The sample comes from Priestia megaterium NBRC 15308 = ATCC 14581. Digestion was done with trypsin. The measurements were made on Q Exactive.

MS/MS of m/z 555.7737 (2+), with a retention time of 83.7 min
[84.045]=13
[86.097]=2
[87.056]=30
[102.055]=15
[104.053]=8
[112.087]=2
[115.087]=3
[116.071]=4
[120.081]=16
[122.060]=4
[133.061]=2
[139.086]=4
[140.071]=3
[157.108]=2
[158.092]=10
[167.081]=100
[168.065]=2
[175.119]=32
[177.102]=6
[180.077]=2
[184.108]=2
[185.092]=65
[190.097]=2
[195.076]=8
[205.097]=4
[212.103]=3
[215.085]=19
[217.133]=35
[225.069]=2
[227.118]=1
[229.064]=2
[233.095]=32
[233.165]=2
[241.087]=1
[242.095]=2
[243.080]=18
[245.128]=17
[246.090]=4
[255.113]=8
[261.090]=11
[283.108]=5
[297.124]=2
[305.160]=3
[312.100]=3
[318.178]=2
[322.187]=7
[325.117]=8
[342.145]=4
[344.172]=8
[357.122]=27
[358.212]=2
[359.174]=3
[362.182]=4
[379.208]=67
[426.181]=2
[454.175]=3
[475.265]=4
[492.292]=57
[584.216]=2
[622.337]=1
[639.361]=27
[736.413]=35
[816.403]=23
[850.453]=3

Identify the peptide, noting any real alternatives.
1. EMNPFLGFR, 99%

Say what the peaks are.
379.208,y3
492.292,y4
736.413,y6
217.133,int PF-CO
233.095,a2
175.119,y1
87.056,N immonium
357.122,b3-H2O
639.361,y5
243.080,b2-H2O
245.128,int PF
120.081,F immonium
102.055,a1
84.045,E-H2O immonium
261.090,b2
158.092,y1-NH3
104.053,M immonium
322.187,y2
177.102,int GF-CO
362.182,y3-NH3
246.090,int MN
205.097,int GF
475.265,y4-NH3
305.160,y2-NH3
359.174,int NPF
454.175,b4-H2O
850.453,y7
212.103,int NP
112.087,R-NH3 immonium
318.178,int FLG
184.108,int NP-CO
86.097,L/I immonium
358.212,int PFL
157.108,y1-H2O
622.337,y5-NH3

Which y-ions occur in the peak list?
y1, y2, y3, y4, y5, y6 and y7.

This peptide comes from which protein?
Phosphoenolpyruvate-protein phosphotransferase (ptsI, O69251), residues 351 to 359 (shared; other genes: 1).